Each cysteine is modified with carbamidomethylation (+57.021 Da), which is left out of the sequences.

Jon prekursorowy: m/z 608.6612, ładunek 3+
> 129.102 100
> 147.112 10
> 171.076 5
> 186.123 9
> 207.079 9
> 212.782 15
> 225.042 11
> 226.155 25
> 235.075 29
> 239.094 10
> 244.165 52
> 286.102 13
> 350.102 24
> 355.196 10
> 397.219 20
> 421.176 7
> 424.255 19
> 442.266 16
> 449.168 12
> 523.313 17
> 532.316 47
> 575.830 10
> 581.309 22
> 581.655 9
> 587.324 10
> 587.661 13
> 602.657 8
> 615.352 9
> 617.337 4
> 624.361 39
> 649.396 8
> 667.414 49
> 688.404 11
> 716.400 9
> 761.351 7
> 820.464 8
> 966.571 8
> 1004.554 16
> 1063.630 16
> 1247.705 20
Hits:
1) M(+15.99)SDVKPSPGGGKPKPTPK [high, 99%]
Mods: oxidation on M1; Calculated monoisotopic mass: 1822.9611 Da; Precursor error: +0.4 ppm; Cleavages seen: 11 of 17; Protein: Uncharacterized protein (DPMN_114026, A0A9D4KJ51); Residues: 1008-1025; Order not shown by the fragments: M1-S2, G9-K12, P13-K14, P15-T16
Annotated peaks: y1 +K 147.112, y2 +P 244.165, y4 +PT 442.266, y6 +PK 667.414, y10 966.571, y11 +P 1063.630, y11(2+) 532.316, y12(2+) +S 575.830, y13 +P 1247.705, y13(2+) 624.361, y14(2+) +K 688.404, b2 +M(+15.99)S 235.075, b3 +D 350.102, b4 +V 449.168, b7 +KPS 761.351, y1-H2O 129.102, y2-H2O 226.155, y4-H2O 424.255, y6-H2O 649.396, y11-H2O(2+) 523.313, y13-H2O(2+) 615.352, b2-CH4SO 171.076, b3-CH4SO 286.102, a2 207.079, a4 421.176, prec-CH4SO(3+) 587.324, prec-H2O(3+) 602.657, int. GK 186.123, int. PGGGK 397.219, prec-CH4SO(3+) 13C 587.661

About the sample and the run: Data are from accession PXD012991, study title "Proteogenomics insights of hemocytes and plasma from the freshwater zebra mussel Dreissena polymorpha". Organism: Dreissena polymorpha. Enzyme used for proteolysis: trypsin. Recorded on Q Exactive.